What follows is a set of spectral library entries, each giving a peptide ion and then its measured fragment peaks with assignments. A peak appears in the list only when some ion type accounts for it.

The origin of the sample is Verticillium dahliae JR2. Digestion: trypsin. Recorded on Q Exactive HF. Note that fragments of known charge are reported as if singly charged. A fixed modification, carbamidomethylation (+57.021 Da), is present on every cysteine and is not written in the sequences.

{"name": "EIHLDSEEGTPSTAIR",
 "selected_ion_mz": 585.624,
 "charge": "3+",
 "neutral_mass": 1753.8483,
 "MZ": [158.092, 175.119, 215.139, 288.203, 322.690, 357.179, 359.237, 362.182, 380.194, 392.718, 460.285, 493.277, 547.320, 590.291, 608.306, 644.373, 695.337, 784.428, 806.364, 824.378, 1010.451],
 "y": [5, 36, 9, 3, 13, 3, 3, 8, 21, 2, 12, 3, 34, 4, 4, 100, 5, 4, 10, 11, 12],
 "label": ["y1-NH3", "y1", "a2", "y2", "y6^2+", "internal-PSTA", "y3", "b3-H2O", "b3", "y8-H2O^2+", "y4", "b4", "y5", "b5-H2O", "b5", "y6", "b6", "y8-H2O", "b7-H2O", "b7", "b9"]}
Probability correct: 99%

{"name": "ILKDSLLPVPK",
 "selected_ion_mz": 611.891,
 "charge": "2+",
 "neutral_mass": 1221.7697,
 "MZ": [86.097, 129.102, 130.086, 147.112, 169.133, 197.128, 199.181, 201.123, 211.142, 226.154, 227.175, 242.185, 244.166, 298.141, 316.150, 355.271, 429.233, 440.288, 470.299, 498.808, 539.323, 553.366, 555.350, 557.329, 670.413, 783.494, 868.515, 979.624, 996.611],
 "y": [49, 70, 8, 17, 3, 2, 32, 7, 2, 13, 9, 7, 100, 4, 4, 2, 7, 30, 4, 16, 11, 4, 3, 11, 7, 9, 38, 6, 22],
 "label": ["immonium L/I", "y1-H2O", "y1-NH3", "y1", "internal-PV-CO", "internal-PV", "a2", "internal-SL", "internal-LP", "y2-H2O", "b2", "internal-LK", "y2", "internal-DSL-H2O", "internal-DSL", "b3", "internal-DSLL", "y4", "b4", "y9^2+", "b5-H2O", "y5", "y10^2+", "b5", "b6", "b7", "y8", "b9", "y9"]}
Probability correct: 99%

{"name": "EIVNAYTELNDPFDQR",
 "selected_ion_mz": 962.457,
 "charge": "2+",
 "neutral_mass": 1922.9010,
 "MZ": [136.076, 158.092, 175.120, 185.165, 186.087, 213.160, 214.119, 215.140, 225.124, 243.134, 285.154, 303.178, 324.192, 342.203, 349.151, 418.204, 438.233, 456.247, 499.285, 509.273, 527.283, 644.320, 662.327, 759.339, 777.350, 874.366, 891.397, 1004.480, 1133.525, 1217.539, 1234.570, 1380.609, 1397.633, 1468.678, 1582.712, 1681.771],
 "y": [3, 2, 4, 3, 5, 3, 12, 24, 3, 18, 13, 51, 5, 4, 4, 4, 3, 4, 2, 13, 10, 1, 100, 2, 8, 2, 18, 24, 17, 2, 46, 6, 38, 15, 17, 3],
 "label": ["immonium Y", "y1-NH3", "y1", "internal-IV-CO", "internal-NA", "internal-IV", "internal-VN", "a2", "b2-H2O", "b2", "internal-VNA", "y2", "b3-H2O", "b3", "internal-NAY", "y3", "b4-H2O", "b4", "a5", "b5-H2O", "b5", "y5-H2O", "y5", "y6-H2O", "y6", "y7-NH3", "y7", "y8", "y9", "y10-NH3", "y10", "y11-NH3", "y11", "y12", "y13", "y14"]}
Probability correct: 99%

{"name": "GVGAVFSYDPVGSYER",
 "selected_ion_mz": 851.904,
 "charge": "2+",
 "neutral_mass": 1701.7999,
 "MZ": [120.081, 129.103, 157.099, 175.119, 214.118, 228.135, 257.163, 285.155, 807.403, 1085.479, 1172.518, 1319.592, 1418.649],
 "y": [7, 11, 6, 7, 21, 6, 6, 12, 100, 9, 40, 81, 9],
 "label": ["immonium F", "a2", "b2", "y1", "b3", "internal-VGA", "a4", "b4", "y7", "y9", "y10", "y11", "y12"]}
Probability correct: 99%